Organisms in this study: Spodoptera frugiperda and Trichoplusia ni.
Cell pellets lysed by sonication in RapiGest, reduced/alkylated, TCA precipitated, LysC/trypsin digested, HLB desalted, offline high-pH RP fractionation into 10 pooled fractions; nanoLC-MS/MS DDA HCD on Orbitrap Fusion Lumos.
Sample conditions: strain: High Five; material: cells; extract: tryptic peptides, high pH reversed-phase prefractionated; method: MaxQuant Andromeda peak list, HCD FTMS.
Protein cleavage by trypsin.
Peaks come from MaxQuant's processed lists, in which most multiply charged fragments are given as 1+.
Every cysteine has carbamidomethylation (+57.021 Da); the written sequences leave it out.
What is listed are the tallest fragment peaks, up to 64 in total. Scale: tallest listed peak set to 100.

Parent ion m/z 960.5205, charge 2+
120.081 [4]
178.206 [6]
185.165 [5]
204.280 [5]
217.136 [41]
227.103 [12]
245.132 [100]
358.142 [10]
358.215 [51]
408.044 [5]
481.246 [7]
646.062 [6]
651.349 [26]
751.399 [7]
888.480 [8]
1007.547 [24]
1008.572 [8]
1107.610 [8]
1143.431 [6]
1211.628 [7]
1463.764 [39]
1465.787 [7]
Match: MIIVPEMVGSIVGIYNGK - highly likely, 90%
Monoisotopic mass: 1919.0260 Da | Explained intensity: 79% | Cleavages seen: 6 of 17 | From protein: 40S ribosomal protein S15 (LOC118274406, Q962R4) | Species: Spodoptera frugiperda | Observed mass: 1919.026 Da | Peptide ends: one end was not made by the enzyme | Order taken from the database: M1-I2, P5-V8, G9-V12, G13-I14, Y15-K18
Interpreted peaks:
m/z 245.132: b2
m/z 358.215: b3
m/z 217.136: a2
m/z 1463.764: y14
m/z 651.349: y6
m/z 1007.547: y10
m/z 227.103: int(PE)
m/z 358.142: int(PEM)
m/z 481.246: y4